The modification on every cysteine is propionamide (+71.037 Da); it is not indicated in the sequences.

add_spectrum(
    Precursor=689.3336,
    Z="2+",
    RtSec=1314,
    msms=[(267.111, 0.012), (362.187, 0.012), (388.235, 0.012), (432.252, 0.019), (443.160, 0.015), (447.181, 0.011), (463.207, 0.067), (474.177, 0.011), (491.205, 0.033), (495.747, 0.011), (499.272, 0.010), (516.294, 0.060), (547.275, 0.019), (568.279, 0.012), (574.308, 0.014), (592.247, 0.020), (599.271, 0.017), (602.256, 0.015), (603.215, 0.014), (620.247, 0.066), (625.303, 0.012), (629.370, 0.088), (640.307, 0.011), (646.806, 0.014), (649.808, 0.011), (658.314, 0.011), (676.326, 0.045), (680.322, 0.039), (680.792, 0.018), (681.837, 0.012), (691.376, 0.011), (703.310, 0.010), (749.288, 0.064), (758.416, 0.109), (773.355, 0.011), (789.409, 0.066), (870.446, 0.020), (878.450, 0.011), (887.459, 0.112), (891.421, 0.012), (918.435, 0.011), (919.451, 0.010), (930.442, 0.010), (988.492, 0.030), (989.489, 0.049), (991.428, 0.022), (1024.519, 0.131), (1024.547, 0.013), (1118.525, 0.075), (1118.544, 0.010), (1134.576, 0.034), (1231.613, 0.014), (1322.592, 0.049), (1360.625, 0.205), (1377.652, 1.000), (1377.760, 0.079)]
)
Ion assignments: 388.235 [y3 +NVR] | 516.294 [y4 +Q] | 629.370 [y5 +L] | 758.416 [y6 +E] | 887.459 [y7 +E] | 1024.519 [y8 +H] | 491.205 [b4] | 620.247 [b5 +E] | 749.288 [b6 +E] | 499.272 [y4-NH3] | 870.446 [y7-NH3] | 1134.576 [y9-H2O] | 568.279 [y9-NH3^2+] | 625.303 [y10-NH3^2+] | 474.177 [b4-NH3] | 603.215 [b5-NH3] | 463.207 [a4] | 592.247 [a5] | 680.322 [prec-H2O^2+] | 1377.652 [prec]
Call: (-17.03)-QNQHEELQNVR
Probability: 99%
Next best: n/a
Modified residues: cyclisation to pyroglutamate on the N-terminus
Molecular formula: C56H88N20O21
Monoisotopic mass: 1376.6433 Da
Mass error: +6.8 ppm
Intensity explained: 66%
Backbone bonds with an ion: 6 of 10
Protein's organism: Homo sapiens
Precursor neutral mass: 1376.653 Da
Order taken from the database: Q1-Q3, N9-R11

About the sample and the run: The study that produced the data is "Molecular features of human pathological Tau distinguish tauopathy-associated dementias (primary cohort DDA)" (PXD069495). The sample originates from Homo sapiens. Cortex homogenised, sarkosyl-insoluble fraction isolated by ultracentrifugation, FASP trypsin digestion with acrylamide alkylation, C18 desalting; nanoElute C18 90 min gradient on timsTOF Pro in DDA-PASEF mode. Experimental condition: material: cerebral cortex; clinical group: chronic traumatic encephalopathy; extract: sarkosyl-insoluble fraction. Proteins were proteolysed with trypsin. Spectra from timsTOF Pro.